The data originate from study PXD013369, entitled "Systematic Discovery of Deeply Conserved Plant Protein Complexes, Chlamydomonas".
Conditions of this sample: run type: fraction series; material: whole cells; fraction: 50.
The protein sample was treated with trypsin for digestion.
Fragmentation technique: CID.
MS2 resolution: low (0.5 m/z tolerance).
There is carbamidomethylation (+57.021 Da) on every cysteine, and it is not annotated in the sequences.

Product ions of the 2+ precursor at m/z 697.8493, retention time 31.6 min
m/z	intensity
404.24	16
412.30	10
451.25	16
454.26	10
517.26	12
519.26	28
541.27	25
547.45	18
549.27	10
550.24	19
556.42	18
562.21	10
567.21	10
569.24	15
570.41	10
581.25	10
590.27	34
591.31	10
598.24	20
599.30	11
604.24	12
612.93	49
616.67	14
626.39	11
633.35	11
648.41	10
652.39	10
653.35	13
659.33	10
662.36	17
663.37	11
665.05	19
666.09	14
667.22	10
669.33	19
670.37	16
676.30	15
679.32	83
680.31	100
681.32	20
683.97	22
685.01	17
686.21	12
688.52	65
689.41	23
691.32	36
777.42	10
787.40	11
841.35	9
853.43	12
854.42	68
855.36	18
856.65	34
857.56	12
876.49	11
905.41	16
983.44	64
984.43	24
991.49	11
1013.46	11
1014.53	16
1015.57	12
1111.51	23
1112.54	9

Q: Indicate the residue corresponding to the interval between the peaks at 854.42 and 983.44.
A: With a residue mass of 129.04, glutamate (E) matches the gap of 129.02.

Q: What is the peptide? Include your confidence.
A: VALQEYTADSAAR [very strong, 99%]

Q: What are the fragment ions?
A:
y_4+ 404.24
y_5+ 519.26
y_6+ 590.27
y_7+ 691.32
y_8+ 854.42
y_9+ 983.44
y_10+ 1111.51
y_10++ 556.42
y_11++ 612.93
y_12++ 648.41
b_4+ 412.30
b_5+ 541.27
b_8+ 876.49
b_9+ 991.49
b_7-H2O+ 787.40
precursor-H2O++ 688.52
y_6+ isotope 591.31
y_8+ isotope 855.36
y_9+ isotope 984.43
y_10+ isotope 1112.54

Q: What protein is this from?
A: Uncharacterized protein (CHLRE_16g656950v5, A0A2K3CT91), residues 2015 to 2027.

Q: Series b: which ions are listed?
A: b4, b5, b8 and b9.